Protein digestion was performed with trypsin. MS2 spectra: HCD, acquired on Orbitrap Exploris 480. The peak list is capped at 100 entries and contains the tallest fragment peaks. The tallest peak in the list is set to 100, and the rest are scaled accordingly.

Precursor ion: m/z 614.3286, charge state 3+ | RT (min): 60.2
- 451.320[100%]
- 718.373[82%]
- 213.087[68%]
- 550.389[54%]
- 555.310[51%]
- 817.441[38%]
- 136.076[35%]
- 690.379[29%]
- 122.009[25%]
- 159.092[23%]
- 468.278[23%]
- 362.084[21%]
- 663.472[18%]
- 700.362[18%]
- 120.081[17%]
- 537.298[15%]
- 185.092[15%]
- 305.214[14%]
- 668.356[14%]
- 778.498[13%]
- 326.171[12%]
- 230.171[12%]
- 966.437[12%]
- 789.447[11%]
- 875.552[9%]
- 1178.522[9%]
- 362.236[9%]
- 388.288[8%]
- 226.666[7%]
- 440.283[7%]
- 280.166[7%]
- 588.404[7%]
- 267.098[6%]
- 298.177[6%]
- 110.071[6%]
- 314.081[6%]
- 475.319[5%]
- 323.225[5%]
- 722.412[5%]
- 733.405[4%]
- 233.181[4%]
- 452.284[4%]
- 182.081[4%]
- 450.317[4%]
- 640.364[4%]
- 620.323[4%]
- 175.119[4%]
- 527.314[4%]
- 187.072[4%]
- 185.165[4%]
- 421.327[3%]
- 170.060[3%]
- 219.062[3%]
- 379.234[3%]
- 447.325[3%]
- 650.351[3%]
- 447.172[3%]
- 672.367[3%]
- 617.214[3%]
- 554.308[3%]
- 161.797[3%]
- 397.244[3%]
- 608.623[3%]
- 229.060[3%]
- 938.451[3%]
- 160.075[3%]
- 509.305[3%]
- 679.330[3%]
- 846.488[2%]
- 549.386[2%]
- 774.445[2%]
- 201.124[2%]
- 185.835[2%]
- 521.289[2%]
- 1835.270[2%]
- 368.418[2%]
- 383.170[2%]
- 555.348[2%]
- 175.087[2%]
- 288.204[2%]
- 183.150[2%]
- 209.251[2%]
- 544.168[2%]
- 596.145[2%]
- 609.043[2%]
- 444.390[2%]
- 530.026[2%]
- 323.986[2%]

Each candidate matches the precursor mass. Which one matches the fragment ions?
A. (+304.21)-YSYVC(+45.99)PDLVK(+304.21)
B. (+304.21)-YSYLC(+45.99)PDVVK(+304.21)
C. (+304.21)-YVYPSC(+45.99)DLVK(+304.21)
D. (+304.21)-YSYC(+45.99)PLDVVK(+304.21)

Chosen: A ((+304.21)-YSYVC(+45.99)PDLVK(+304.21)). b and y ions that find a matching peak: 11 for A, 5 for B, 6 for C and 5 for D.

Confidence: very strong
Identified fragments:
imm Y: 136.076
internal PD-CO: 185.092
internal PD: 213.087
tag ion: 305.214
internal PDL: 326.171
internal C(+45.99)PD: 362.084
a1: 440.283
y1: 451.320
b1: 468.278
a2: 527.314
b2-H2O: 537.298
y2: 550.389
b2: 555.310
y3: 663.472
a3: 690.379
b3-H2O: 700.362
b3: 718.373
y4: 778.498
a4: 789.447
b4: 817.441
y5: 875.552
b5: 966.437
b7: 1178.522